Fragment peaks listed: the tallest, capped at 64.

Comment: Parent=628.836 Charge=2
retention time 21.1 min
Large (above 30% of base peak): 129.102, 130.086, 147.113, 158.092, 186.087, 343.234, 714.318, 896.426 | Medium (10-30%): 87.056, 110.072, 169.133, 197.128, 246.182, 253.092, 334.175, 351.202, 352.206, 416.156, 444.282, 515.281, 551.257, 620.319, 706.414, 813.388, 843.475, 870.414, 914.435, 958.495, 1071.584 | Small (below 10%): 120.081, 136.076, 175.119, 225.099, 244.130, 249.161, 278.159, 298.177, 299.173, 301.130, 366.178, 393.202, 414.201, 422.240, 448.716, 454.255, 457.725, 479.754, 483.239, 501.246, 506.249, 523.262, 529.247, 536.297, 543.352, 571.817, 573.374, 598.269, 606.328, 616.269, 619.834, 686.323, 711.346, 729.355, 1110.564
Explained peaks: y1 +K at 147.113; y2 +V at 246.182; y3 +P at 343.234; y4 +T at 444.282; y5 +V at 543.352; y6 +Y at 706.414; y7 +H at 843.475; y7^2+ at 422.240; y8 +D at 958.495; y8^2+ at 479.754; y9 +I at 1071.584; y9^2+ at 536.297; y10^2+ +A at 571.817; b2 +(+57.02)-GA at 186.087; b3 +I at 299.173; b4 +D at 414.201; b5 +H at 551.257; b6 +Y at 714.318; b7 +V at 813.388; b8 +T at 914.435; b8^2+ at 457.725; b9^2+ +P at 506.249; b10 +V at 1110.564; y1-18 at 129.102; y1-17 at 130.086; b8-18 at 896.426; b8-18^2+ at 448.716; a1 at 87.056; a2 at 158.092; a5 at 523.262; a6 at 686.323; precursor-18^2+ at 619.834; precursor-17^2+ at 620.319; PV-28 internal at 169.133; PV internal at 197.128; DH-28 internal at 225.099; DH internal at 253.092; VTP internal at 298.177; HY internal at 301.130; IDH internal at 366.178; DHY internal at 416.156; HYVT internal at 501.246; imm H at 110.072; imm Y at 136.076
Peptide: (+57.02)-GAIDHYVTPVK (0.85)
Theoretical neutral mass: 1255.6561 Da | Share of listed intensity explained: 86% | Bonds covered: 10 of 10 | Protein's organism: Homo sapiens | Neutral mass: 1255.657 Da | Order taken from the database: none

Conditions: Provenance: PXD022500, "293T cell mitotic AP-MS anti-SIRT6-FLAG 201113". This one is from Homo sapiens. The sample: strain: HEK293T; material: cells; treatment: paclitaxel (mitotic arrest); time: mitosis; medium: DMEM with 10% fetal bovine serum; extract: anti-FLAG immunoprecipitation, in-gel digest. The proteins were cleaved with trypsin. Note that the data were acquired on Q Exactive HF with HCD fragmentation.